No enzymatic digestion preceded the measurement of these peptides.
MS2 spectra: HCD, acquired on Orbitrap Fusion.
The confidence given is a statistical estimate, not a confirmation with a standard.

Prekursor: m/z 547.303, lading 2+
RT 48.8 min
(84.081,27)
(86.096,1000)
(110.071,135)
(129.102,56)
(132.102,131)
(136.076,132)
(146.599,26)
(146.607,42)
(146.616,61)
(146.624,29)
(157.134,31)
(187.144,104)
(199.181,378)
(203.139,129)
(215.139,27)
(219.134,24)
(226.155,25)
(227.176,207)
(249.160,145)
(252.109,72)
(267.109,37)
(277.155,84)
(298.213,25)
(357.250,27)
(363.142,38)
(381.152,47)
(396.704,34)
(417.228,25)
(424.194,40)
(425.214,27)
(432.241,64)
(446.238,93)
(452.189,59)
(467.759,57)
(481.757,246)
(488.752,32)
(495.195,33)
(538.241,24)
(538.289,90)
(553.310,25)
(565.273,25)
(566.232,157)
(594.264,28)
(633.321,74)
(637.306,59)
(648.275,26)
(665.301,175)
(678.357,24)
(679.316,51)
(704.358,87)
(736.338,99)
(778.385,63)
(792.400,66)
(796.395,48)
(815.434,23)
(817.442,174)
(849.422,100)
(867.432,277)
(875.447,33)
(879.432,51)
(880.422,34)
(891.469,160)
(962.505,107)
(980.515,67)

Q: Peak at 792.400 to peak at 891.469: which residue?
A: Gap of 99.069 observed, consistent with residue mass 99.068 for valine (V).

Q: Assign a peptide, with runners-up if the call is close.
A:
1. ILANEHNVAL (99%)

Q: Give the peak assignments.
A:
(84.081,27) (?)
(86.096,1000) (imm L/I)
(110.071,135) (imm H)
(129.102,56) (?)
(132.102,131) (y1)
(136.076,132) (?)
(146.599,26) (?)
(146.607,42) (?)
(146.616,61) (?)
(146.624,29) (?)
(157.134,31) (?)
(187.144,104) (?)
(199.181,378) (a2)
(203.139,129) (y2)
(215.139,27) (?)
(219.134,24) (?)
(226.155,25) (?)
(227.176,207) (b2)
(249.160,145) (?)
(252.109,72) (HN internal)
(267.109,37) (EH internal)
(277.155,84) (y5^2)
(298.213,25) (b3)
(357.250,27) (?)
(363.142,38) (NEH-H2O internal)
(381.152,47) (NEH internal)
(396.704,34) (b7^2)
(417.228,25) (?)
(424.194,40) (?)
(425.214,27) (y8-H2O^2)
(432.241,64) (?)
(446.238,93) (b8^2)
(452.189,59) (ANEH internal)
(467.759,57) (?)
(481.757,246) (b9^2)
(488.752,32) (?)
(495.195,33) (NEHN internal)
(538.241,24) (?)
(538.289,90) (?)
(553.310,25) (y5)
(565.273,25) (?)
(566.232,157) (?)
(594.264,28) (?)
(633.321,74) (?)
(637.306,59) (?)
(648.275,26) (?)
(665.301,175) (?)
(678.357,24) (b6)
(679.316,51) (?)
(704.358,87) (?)
(736.338,99) (?)
(778.385,63) (y7-H2O)
(792.400,66) (b7)
(796.395,48) (y7)
(815.434,23) (?)
(817.442,174) (?)
(849.422,100) (y8-H2O)
(867.432,277) (y8)
(875.447,33) (?)
(879.432,51) (?)
(880.422,34) (?)
(891.469,160) (b8)
(962.505,107) (b9)
(980.515,67) (y9)

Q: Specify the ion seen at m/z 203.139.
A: The ion y2 gives the peak at m/z 203.139; it corresponds to the last 2 residues (AL), charge 1+.

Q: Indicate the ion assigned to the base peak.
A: Identity of m/z 86.096: imm L/I - the immonium ion of leucine or isoleucine.

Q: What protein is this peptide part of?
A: Importin-5 (IPO5, O00410), residues 201 to 210.

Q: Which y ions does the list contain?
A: y1, y2, y5, y7, y8 and y9.